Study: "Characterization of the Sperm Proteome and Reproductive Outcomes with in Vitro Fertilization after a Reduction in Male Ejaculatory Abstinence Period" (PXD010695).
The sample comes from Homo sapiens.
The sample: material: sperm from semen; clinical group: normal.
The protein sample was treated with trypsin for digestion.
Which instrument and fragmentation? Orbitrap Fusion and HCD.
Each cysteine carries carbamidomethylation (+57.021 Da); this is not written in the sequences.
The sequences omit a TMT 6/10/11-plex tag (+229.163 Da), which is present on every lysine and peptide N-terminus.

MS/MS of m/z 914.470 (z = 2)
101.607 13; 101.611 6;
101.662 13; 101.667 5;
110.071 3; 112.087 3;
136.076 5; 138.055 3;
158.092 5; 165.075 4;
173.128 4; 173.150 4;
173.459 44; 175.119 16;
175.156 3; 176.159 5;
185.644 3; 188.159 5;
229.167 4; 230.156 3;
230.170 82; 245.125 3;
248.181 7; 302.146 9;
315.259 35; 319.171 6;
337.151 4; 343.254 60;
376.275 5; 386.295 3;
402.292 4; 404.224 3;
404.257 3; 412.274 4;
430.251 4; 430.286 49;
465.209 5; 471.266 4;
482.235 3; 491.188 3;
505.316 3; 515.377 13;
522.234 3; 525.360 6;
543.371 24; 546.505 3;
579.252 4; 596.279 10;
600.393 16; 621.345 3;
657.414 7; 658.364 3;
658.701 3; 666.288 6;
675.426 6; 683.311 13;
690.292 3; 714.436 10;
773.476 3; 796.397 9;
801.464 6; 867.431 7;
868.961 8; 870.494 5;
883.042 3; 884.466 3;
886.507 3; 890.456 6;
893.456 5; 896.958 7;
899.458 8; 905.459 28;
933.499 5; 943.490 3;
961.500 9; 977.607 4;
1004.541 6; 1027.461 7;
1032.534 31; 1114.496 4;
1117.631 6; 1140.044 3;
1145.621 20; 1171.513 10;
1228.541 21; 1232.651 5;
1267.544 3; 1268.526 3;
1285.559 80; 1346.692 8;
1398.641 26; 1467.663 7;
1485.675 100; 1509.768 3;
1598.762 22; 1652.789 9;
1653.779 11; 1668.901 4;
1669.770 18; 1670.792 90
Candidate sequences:
1) ISIGGGSCAISGGYGSR: 99%
Calculated mass: 1826.9148 Da; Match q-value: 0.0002; Precursor neutral mass: 1826.925 Da
What each peak is:
imm R-17	112.087
imm Y	136.076
y1-17	158.092
y1	175.119
tag ion	230.170
y2-17	245.125
y3-17	302.146
a1	315.259
y3	319.171
b1	343.254
a2	402.292
b2-18	412.274
b2	430.286
y4-17	465.209
y4	482.235
a3	515.377
y5-17	522.234
b3-18	525.360
b3	543.371
y6-17	579.252
y6	596.279
b4	600.393
b5	657.414
y7-17	666.288
y7	683.311
b6	714.436
a7	773.476
y8	796.397
b7	801.464
y9	867.431
precursor-18^2+	905.459
a8	933.499
b8-18	943.490
b8	961.500
a9	1004.541
y10	1027.461
b9	1032.534
y11	1114.496
a10	1117.631
b10	1145.621
y12	1171.513
y13	1228.541
b11	1232.651
y14-18	1267.544
y14-17	1268.526
y14	1285.559
b13	1346.692
y15	1398.641
y16-18	1467.663
y16	1485.675
b14	1509.768